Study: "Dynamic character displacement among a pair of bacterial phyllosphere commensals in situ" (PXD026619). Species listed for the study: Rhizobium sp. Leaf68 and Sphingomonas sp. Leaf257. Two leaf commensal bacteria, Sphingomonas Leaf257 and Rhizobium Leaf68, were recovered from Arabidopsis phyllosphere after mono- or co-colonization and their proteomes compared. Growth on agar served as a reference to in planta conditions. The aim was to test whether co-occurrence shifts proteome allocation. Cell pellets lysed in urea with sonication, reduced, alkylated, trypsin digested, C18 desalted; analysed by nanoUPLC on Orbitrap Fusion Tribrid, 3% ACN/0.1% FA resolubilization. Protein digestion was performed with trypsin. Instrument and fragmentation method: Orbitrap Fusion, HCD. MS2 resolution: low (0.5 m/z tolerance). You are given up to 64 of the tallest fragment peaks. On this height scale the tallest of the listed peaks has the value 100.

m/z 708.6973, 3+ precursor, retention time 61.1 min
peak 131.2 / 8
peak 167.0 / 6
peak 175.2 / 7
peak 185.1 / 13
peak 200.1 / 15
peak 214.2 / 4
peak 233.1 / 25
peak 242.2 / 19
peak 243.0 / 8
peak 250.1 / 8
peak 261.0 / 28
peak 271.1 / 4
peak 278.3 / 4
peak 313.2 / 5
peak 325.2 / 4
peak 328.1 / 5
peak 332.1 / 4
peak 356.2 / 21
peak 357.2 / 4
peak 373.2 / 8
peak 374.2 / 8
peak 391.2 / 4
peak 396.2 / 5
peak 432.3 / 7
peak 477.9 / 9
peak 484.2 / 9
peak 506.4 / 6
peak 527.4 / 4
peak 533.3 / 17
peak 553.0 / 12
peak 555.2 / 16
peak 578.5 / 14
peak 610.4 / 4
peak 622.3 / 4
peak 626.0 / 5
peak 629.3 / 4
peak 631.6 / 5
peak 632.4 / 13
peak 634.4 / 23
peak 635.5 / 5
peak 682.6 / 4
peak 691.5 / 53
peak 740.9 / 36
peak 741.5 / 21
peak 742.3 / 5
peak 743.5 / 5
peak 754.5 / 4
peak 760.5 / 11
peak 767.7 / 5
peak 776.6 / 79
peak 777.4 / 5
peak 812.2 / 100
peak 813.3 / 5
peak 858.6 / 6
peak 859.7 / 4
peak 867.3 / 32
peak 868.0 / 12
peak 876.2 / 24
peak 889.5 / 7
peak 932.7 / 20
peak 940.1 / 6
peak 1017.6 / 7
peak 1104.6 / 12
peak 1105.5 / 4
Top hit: EMLQAAVNYSQEKVTGTVR - secure
Mods: none | Calculated mass: 2123.0681 Da | Bond coverage: 15 of 18 | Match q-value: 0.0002 | Precursor neutral mass: 2123.070 Da | Residues the ladder does not order: E1-M2, G16-V18
Matched peaks: 175.2 (y1) | 432.3 (y4) | 533.3 (y5) | 632.4 (y6) | 760.5 (y7) | 889.5 (y8) | 1017.6 (y9) | 1104.6 (y10) | 553.0 (y10²⁺) | 634.4 (y11²⁺) | 691.5 (y12²⁺) | 740.9 (y13²⁺) | 776.6 (y14²⁺) | 812.2 (y15²⁺) | 876.2 (y16²⁺) | 932.7 (y17²⁺) | 261.0 (b2) | 131.2 (b2²⁺) | 356.2 (b3-H2O) | 484.2 (b4-H2O) | 555.2 (b5-H2O) | 233.1 (a2) | 357.2 (b3-H2O+i) | 1105.5 (y10+i)